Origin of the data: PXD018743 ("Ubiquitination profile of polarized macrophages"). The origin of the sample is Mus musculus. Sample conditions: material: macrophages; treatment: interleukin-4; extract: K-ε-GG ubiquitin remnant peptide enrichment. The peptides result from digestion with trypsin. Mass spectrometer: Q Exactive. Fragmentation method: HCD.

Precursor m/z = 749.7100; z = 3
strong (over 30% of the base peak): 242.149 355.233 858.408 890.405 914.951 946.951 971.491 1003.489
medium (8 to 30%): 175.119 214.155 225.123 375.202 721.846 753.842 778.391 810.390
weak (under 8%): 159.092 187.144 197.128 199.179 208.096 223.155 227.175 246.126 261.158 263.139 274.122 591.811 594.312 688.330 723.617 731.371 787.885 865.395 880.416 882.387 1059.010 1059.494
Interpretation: IQLLC[+57.0215]LMEM[+15.9949]TFTRPANHR
Estimated confidence: fair, 80%
Close rivals: IQLLC[+57.0215]LM[+15.9949]EMTFTRPANHR [speculative, 5%]
The site of the modification is ambiguous.
Protein's organism: Mus musculus
Interpreted peaks, assuming the first: {"y1": 175.119, "y5": 594.312, "y11²⁺": 688.330, "y12²⁺": 753.842, "y13²⁺": 810.390, "y14²⁺": 890.405, "y15²⁺": 946.951, "y16²⁺": 1003.489, "b2": 242.149, "b3": 355.233, "y12-CH4SO²⁺": 721.846, "y13-CH4SO²⁺": 778.391, "y14-CH4SO²⁺": 858.408, "y15-CH4SO²⁺": 914.951, "y16-CH4SO²⁺": 971.491, "y17-NH3²⁺": 1059.010, "b2-NH3": 225.123, "a2": 214.155, "internal LL-CO": 199.179, "internal LL": 227.175, "internal LC[+57.0215]-CO": 246.126, "internal LC[+57.0215]": 274.122}